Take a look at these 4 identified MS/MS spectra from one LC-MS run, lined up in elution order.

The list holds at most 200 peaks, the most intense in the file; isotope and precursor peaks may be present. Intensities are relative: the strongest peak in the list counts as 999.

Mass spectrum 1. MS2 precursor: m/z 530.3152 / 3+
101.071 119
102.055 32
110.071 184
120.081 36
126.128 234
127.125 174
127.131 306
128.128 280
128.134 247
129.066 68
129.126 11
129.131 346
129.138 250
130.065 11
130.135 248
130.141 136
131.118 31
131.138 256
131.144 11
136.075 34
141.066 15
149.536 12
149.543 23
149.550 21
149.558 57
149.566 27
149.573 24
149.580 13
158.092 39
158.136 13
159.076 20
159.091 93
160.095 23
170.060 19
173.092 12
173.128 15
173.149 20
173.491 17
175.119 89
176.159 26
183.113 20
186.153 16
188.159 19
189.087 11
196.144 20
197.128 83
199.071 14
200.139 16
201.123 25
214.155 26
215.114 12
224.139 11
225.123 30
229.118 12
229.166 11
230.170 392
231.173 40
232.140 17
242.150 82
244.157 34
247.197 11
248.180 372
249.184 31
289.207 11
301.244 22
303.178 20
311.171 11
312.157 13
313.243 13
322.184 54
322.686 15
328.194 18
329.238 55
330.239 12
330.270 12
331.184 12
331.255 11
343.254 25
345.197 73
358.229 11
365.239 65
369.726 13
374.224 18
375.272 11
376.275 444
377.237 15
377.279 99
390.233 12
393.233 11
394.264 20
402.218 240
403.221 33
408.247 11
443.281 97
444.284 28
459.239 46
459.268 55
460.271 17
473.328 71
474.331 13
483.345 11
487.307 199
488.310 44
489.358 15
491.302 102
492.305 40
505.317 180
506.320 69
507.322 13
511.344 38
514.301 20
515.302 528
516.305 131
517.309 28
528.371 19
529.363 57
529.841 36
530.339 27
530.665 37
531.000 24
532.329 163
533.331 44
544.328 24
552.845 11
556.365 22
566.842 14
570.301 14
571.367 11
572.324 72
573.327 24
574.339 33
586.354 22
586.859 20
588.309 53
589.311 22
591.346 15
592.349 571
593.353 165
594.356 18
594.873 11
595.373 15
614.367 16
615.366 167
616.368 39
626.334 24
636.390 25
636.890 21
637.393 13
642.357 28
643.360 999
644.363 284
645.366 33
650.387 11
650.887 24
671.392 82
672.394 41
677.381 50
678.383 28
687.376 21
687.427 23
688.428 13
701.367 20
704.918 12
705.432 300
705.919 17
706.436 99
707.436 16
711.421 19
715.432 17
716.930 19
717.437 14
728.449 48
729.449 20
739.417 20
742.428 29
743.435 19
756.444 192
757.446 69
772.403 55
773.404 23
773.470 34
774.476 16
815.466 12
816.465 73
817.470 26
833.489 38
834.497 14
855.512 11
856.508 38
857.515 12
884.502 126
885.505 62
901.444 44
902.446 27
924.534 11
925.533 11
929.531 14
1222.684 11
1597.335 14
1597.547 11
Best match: [+229.1629]-DGLQLQLSEK[+229.1629], 0.99
Modified residues: a TMT 6/10/11-plex tag on the N-terminus and a TMT 6/10/11-plex tag on K10
Precursor mass error: +0.0 ppm
Fragment annotation: b4+ 643.360, y3+ 592.349, b3+ 515.302, y1+ 376.275, tag ion 230.170, tag reporter 129.131, tag reporter 127.131, y4+ 705.432, b4+ isotope 644.363, tag reporter 128.128, tag reporter 131.138, tag reporter 129.138, tag reporter 130.135, tag reporter 128.134, b2+ 402.218, tag reporter 126.128, a3+ 487.307, b5+ 756.444, y2+ 505.317, tag reporter 127.125, a4+ 615.366, y3+ isotope 593.353, tag reporter 130.141, b3+ isotope 516.305, b6+ 884.502, imm Q 101.071, y4+ isotope 706.436, y1+ isotope 377.279, int. LQ 242.150, b1+ 345.197, y5-NH3+ 816.465, y2+ isotope 506.320, b5+ isotope 757.446, b6+ isotope 885.505, a5+ 728.449, a3+ isotope 488.310, tag ion isotope 231.173, a4+ isotope 616.368, a6+ 856.508, y5+ 833.489, y2-H2O++ 244.157, b2+ isotope 403.221, y3-H2O+ 574.339, b4+ 2nd isotope 645.366, imm E 102.055, b3+ 2nd isotope 517.309, int. LQ-CO 214.155, y5-NH3+ isotope 817.470, int. LS 201.123, b4-NH3+ 626.334, y4-H2O+ 687.427, a5+ isotope 729.449, b5-NH3+ 739.417, int. LS-H2O 183.113, a2+ 374.224, y3+ 2nd isotope 594.356, y4+ 2nd isotope 707.436, int. LS-CO 173.128, y5+ isotope 834.497, y2+ 2nd isotope 507.322, y4-H2O+ isotope 688.428, a6+ isotope 857.515, tag reporter 129.126, y5-H2O++ 408.247, tag reporter 131.144

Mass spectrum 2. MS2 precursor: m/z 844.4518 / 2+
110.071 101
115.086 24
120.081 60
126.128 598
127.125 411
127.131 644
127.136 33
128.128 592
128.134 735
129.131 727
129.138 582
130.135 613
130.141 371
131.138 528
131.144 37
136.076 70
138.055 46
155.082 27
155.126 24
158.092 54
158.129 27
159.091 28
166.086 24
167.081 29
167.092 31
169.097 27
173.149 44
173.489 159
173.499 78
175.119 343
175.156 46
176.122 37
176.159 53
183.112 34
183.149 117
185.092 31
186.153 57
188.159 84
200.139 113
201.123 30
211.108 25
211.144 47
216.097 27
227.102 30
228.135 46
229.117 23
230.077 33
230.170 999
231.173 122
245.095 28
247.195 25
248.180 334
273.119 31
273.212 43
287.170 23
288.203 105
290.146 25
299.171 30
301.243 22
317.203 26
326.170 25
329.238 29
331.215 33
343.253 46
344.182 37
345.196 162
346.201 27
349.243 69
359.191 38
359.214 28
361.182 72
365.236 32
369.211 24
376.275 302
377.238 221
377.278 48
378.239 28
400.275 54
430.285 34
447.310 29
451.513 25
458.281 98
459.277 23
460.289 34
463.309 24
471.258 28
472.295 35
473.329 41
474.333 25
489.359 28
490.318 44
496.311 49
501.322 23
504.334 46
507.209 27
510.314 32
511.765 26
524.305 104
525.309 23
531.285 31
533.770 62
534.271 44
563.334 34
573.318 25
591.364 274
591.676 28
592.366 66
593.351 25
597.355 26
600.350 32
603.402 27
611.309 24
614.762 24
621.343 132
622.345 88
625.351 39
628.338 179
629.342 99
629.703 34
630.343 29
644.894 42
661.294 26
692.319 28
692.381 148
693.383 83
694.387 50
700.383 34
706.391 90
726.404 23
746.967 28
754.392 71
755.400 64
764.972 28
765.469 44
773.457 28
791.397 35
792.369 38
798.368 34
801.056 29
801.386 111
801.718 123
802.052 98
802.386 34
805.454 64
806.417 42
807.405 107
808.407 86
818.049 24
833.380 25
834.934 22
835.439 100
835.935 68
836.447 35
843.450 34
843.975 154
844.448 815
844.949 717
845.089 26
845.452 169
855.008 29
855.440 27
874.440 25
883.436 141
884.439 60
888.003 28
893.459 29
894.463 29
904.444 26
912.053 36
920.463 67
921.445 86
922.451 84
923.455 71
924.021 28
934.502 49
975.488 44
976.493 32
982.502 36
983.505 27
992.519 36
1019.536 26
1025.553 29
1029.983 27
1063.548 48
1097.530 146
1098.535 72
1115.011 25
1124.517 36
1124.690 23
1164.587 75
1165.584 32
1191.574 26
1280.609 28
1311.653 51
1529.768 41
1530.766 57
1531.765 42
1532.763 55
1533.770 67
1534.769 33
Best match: [+229.1629]-FFTEEVDSQK[+229.1629], 0.99
Modified residues: a TMT 6/10/11-plex tag on the N-terminus and a TMT 6/10/11-plex tag on K10
Precursor mass error: +1.2 ppm
Fragment annotation: tag ion 230.170, parent++ 844.448, tag reporter 128.134, tag reporter 129.131, parent++ isotope 844.949, tag reporter 127.131, tag reporter 130.135, tag reporter 126.128, tag reporter 128.128, tag reporter 129.138, tag reporter 131.138, tag reporter 127.125, tag reporter 130.141, y1+ 376.275, y3+ 591.364, b1+ 377.238, parent++ 2nd isotope 845.452, b7+ 1097.530, b5+ 883.436, tag ion isotope 231.173, b2+ 524.305, parent-H2O++ 835.439, y4+ 706.391, y8+ 1164.587, b7+ isotope 1098.535, b4+ 754.392, a1+ 349.243, parent-H2O++ isotope 835.935, y3+ isotope 592.366, y5+ 805.454, b4+ isotope 755.400, imm F 120.081, b5+ isotope 884.439, y9+ 1311.653, y6+ 934.502, a2+ 496.311, y1+ isotope 377.278, y7+ 1063.548, y2+ 504.334, b3+ 625.351, tag reporter 131.144, b6+ 982.502, tag reporter 127.136, y8+ isotope 1165.584, b1+ isotope 378.239, int. FTEE 507.209, a5+ 855.440, b6+ isotope 983.505, a3+ 597.355, a4+ 726.404, b2+ isotope 525.309

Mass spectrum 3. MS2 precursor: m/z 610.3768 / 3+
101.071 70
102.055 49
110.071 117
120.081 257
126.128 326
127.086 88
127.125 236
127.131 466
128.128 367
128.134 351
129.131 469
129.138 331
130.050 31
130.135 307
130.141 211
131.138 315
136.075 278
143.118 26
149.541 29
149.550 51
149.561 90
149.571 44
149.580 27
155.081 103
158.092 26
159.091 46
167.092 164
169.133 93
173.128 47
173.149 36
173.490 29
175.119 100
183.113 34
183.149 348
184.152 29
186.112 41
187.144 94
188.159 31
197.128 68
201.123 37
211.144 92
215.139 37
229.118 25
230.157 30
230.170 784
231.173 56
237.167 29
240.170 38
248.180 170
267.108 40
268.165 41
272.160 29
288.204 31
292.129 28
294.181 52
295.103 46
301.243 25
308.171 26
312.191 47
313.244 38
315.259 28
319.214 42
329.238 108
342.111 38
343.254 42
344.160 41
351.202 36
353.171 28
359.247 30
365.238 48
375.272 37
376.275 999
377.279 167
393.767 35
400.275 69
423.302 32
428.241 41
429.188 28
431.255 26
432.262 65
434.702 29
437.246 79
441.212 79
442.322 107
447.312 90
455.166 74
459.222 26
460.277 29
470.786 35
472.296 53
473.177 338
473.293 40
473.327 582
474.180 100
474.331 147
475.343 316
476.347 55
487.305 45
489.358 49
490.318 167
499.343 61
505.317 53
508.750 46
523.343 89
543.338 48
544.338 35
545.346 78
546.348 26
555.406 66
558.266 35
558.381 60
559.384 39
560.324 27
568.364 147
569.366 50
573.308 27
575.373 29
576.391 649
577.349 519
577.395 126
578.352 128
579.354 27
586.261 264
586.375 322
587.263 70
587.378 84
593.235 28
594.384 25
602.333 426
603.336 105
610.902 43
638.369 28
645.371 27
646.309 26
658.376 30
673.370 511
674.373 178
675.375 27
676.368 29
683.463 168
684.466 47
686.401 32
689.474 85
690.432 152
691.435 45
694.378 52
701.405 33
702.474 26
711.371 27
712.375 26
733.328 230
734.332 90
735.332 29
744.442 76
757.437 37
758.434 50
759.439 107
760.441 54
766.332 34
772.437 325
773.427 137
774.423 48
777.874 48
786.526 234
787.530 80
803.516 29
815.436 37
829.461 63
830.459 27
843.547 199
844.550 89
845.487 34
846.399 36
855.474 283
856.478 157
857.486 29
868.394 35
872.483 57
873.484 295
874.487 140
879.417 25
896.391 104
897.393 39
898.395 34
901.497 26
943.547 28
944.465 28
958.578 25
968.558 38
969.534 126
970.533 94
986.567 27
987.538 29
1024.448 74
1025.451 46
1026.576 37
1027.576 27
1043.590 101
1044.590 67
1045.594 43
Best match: [+229.1629]-GLSDAVTIGPITVK[+229.1629], 0.99
Modified residues: a TMT 6/10/11-plex tag on the N-terminus and a TMT 6/10/11-plex tag on K14
Precursor mass error: +0.6 ppm
Fragment annotation: y1+ 376.275, tag ion 230.170, y3+ 576.391, b5+ 673.370, tag reporter 129.131, tag reporter 127.131, b4+ 602.333, tag reporter 128.128, tag reporter 128.134, tag reporter 129.138, tag reporter 126.128, b6+ 772.437, y2+ 475.343, tag reporter 131.138, tag reporter 130.135, b7+ 873.484, b7-H2O+ 855.474, tag reporter 127.125, y5+ 786.526, tag reporter 130.141, y6+ 843.547, b5+ isotope 674.373, y1+ isotope 377.279, b7-H2O+ isotope 856.478, b7+ isotope 874.487, y3+ isotope 577.395, b4+ isotope 603.336, b9+ 1043.590, y6+ isotope 844.550, y4+ 689.474, y5+ isotope 787.530, a6+ 744.442, b2+ 400.275, b9+ isotope 1044.590, y3-H2O+ 558.381, tag ion isotope 231.173, y2+ isotope 476.347, int. PIT-H2O 294.181, int. PIT 312.191, b3+ 487.305, b9+ 2nd isotope 1045.594, int. IGP 268.165, y3-H2O+ isotope 559.384, b8-H2O+ 968.558, y5++ 393.767, a7+ 845.487, y1-NH3+ 359.247, b7-H2O+ 2nd isotope 857.486, int. AVT 272.160, b5+ 2nd isotope 675.375, a5+ 645.371, b8+ 986.567, a8+ 958.578

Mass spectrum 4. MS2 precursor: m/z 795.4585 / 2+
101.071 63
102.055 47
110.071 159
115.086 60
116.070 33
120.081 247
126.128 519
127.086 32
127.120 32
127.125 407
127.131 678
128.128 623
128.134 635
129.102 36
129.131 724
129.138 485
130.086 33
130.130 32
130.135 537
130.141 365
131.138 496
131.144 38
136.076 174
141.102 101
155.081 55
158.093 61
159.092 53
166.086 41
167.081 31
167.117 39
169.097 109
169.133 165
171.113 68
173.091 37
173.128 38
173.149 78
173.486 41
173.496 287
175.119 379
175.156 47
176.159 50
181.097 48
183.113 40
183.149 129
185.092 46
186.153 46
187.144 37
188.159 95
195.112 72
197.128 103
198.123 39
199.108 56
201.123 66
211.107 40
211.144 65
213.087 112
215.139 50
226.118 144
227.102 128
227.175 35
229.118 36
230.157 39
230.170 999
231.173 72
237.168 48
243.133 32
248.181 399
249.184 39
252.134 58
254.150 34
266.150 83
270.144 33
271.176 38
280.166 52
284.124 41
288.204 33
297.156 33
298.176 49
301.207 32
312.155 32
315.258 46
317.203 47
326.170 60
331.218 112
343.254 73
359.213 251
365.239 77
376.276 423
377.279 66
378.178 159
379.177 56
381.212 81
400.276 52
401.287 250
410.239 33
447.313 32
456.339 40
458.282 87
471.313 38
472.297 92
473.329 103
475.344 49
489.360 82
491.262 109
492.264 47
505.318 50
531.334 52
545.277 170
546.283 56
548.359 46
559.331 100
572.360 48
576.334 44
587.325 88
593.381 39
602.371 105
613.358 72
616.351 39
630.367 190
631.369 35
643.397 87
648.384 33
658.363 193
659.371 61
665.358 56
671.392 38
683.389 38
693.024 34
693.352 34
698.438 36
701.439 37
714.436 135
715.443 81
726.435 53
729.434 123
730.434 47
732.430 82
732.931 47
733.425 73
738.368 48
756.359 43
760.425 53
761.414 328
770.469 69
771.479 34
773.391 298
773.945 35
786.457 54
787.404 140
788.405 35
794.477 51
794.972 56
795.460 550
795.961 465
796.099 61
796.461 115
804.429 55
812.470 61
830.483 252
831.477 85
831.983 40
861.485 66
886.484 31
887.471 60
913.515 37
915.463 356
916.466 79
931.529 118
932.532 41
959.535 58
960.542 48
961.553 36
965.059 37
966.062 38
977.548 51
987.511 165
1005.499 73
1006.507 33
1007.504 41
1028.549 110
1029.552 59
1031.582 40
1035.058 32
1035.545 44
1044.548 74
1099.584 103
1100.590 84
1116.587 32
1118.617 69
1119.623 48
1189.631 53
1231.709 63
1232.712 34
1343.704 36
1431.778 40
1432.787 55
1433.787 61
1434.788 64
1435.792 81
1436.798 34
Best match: [+229.1629]-ELSAVTFPDIIR, 0.99
Modified residues: a TMT 6/10/11-plex tag on the N-terminus
Precursor mass error: -0.2 ppm
Protein: Signal transducer and activator of transcription 1 (STAT1, Q764M5)
Fragment annotation: tag ion 230.170, tag reporter 129.131, tag reporter 127.131, tag reporter 128.134, tag reporter 128.128, parent++ 795.460, tag reporter 130.135, tag reporter 126.128, tag reporter 131.138, tag reporter 129.138, parent++ isotope 795.961, tag reporter 127.125, y1+ 175.119, tag reporter 130.141, b6+ 830.483, b1+ 359.213, y3+ 401.287, imm F 120.081, b4+ 630.367, b5+ 729.434, parent++ 2nd isotope 796.461, a1+ 331.218, a4+ 602.371, b3+ 559.331, b2+ 472.297, tag ion isotope 231.173, y10+ 1118.617, y7+ 861.485, y11+ 1231.709, y1-NH3+ 158.093, b6-H2O+ 812.470, int. PDI 326.170, b7-H2O+ 959.535, parent-H2O++ 786.457, y6+ 760.425, b9+ 1189.631, a3+ 531.334, b7+ 977.548, b7-H2O+ isotope 960.542, y10+ isotope 1119.623, imm E 102.055, b5+ isotope 730.434, y9+ 1031.582, y11++ 616.351, tag reporter 131.144, y2-NH3+ 271.176, a5+ 701.439, b7-H2O+ 2nd isotope 961.553, b4+ isotope 631.369, y11+ isotope 1232.712, y2+ 288.204, tag reporter 127.120, tag reporter 130.130

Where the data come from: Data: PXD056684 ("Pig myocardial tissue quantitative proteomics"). The sample was taken from Sus scrofa domesticus. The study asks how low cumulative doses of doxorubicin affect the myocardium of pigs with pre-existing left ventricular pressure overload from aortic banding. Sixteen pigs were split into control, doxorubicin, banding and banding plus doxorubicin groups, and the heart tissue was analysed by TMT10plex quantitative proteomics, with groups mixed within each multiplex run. Digest: trypsin. How were the spectra acquired? On Orbitrap Fusion, using HCD.